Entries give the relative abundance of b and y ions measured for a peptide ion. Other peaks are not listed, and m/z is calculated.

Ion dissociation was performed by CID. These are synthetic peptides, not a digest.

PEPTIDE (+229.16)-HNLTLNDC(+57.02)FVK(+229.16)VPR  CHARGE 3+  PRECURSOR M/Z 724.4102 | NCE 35
367.229	11	b1
481.272	11	b2
519.282	6	b7++
567.836	100	y7++
594.356	11	b3
625.350	6	y8++
672.832	11	b9++
682.371	11	y9++
695.404	22	b4
728.498	6	y4
789.437	17	y11++
808.488	6	b5
845.979	22	y12++
900.995	17	b11++
903.001	22	y13++
950.529	22	b12++
999.056	22	b13++
1037.558	44	b7

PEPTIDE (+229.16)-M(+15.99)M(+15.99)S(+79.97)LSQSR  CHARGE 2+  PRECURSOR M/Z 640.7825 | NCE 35
239.124	1	y4++
262.151	12	y2
377.206	8	b1
379.166	1	y6++
390.210	16	y3
452.683	3	y7++
477.242	38	y4
524.241	11	b2
590.326	100	y5
691.239	4	b3
757.324	7	y6
804.323	4	b4
891.355	5	b5
904.359	7	y7
1019.414	9	b6
1106.446	5	b7

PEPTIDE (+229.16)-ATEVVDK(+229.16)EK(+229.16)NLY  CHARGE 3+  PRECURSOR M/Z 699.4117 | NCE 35
301.207	4	b1
402.255	2	b2
531.298	8	b3
601.363	40	b7++
626.887	100	y6++
630.366	30	b4
665.885	12	b8++
684.400	5	y7++
729.434	5	b5
733.935	4	y8++
766.466	9	y4
783.469	11	y9++
844.461	39	b6
847.990	3	y10++
895.509	3	y5
898.514	13	y11++

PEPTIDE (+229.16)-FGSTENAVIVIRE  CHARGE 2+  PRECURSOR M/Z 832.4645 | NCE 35
304.162	3	y2
377.239	15	b1
400.255	4	y7++
417.246	7	y3
434.260	23	b2
457.277	3	y8++
516.314	13	y4
521.292	8	b3
572.322	3	y10++
615.838	1	y11++
622.340	11	b4
629.398	14	y5
644.349	14	y12++
728.466	14	y6
751.382	32	b5
758.938	100	b12++
799.504	15	y7
865.425	18	b6
913.547	31	y8
936.462	35	b7
1035.531	46	b8
1042.589	13	y9
1143.637	11	y10
1148.615	30	b9
1230.669	17	y11
1247.683	18	b10
1287.690	32	y12
1360.767	7	b11

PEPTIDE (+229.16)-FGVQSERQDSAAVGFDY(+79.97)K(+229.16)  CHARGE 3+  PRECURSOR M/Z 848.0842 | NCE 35
367.670	1	y3++
376.276	23	y1
377.239	8	b1
434.260	4	b2
441.204	2	y4++
469.715	2	y5++
517.285	9	b7++
519.249	4	y6++
533.328	4	b3
554.768	2	y7++
581.314	9	b8++
590.286	6	y8++
619.305	35	y2
633.802	4	y9++
638.828	100	b9++
661.387	11	b4
682.344	11	b10++
691.316	8	y10++
717.862	25	b11++
734.332	16	y3
748.419	11	b5
753.381	50	b12++
755.345	6	y11++
802.915	28	b13++
831.426	23	b14++
833.395	28	y12++
877.462	12	b6
881.401	10	y4
897.917	6	y13++
904.960	11	b15++
938.422	39	y5
941.433	6	y14++
962.474	70	b16++
1005.462	2	y15++
1033.563	4	b7
1037.491	13	y6
1054.996	4	y16++
1083.507	12	y17++
1108.528	13	y7
1161.621	5	b8
1179.565	7	y8
1266.597	26	y9
1276.648	5	b9
1363.680	2	b10
1381.624	2	y10
1434.718	2	b11
1505.755	2	b12
1604.823	1	b13